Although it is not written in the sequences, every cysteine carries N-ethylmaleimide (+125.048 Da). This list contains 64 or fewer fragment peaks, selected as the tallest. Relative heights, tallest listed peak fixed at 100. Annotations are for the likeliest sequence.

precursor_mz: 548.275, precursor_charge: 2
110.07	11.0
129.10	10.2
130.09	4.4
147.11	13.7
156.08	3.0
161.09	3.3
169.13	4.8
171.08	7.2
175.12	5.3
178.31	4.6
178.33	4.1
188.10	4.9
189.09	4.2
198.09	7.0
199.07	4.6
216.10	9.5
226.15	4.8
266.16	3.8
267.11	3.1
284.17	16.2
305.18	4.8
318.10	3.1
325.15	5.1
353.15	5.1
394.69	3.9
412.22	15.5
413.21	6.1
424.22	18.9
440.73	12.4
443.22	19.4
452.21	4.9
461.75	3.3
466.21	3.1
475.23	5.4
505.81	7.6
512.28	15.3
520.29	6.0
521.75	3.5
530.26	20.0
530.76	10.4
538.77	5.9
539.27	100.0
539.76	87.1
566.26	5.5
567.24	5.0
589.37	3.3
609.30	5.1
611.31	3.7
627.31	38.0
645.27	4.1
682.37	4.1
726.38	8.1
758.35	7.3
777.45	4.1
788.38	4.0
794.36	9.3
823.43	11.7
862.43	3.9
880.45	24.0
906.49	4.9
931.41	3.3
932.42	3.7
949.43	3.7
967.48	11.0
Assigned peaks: 110.07 is Imm-H; 129.10 is y1-H2O; 130.09 is y1-NH3; 147.11 is y1; 188.10 is a2; 198.09 is b2-H2O; 199.07 is b2-NH3; 216.10 is b2; 266.16 is y2-H2O; 267.11 is int EH; 284.17 is y2; 353.15 is b4-NH3; 412.22 is y7^2; 413.21 is y3; 440.73 is y8^2; 452.21 is b5-NH3; 466.21 is b9-H2O^2; 475.23 is b9^2; 512.28 is y4; 539.27 is precursor-H2O^2; 539.76 is precursor-NH3^2; 566.26 is b6-H2O; 567.24 is b6-NH3; 609.30 is y5-H2O; 627.31 is y5; 726.38 is y6; 794.36 is b8-H2O; 823.43 is y7; 862.43 is y8-H2O; 880.45 is y8; 949.43 is b9; 967.48 is y9
Best match: QSGPVDVEHK, very strong, 99%
Bonds covered: 9 of 9; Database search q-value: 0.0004; Order taken from the database: none

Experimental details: Species in the dataset: Yarrowia lipolytica and Rhodotorula toruloides. Experimental condition: strain: IFO0880; material: cells; method: label-free data-dependent acquisition, Orbitrap Fusion Lumos. Proteolytic enzyme: trypsin. Fragmentation was carried out by HCD.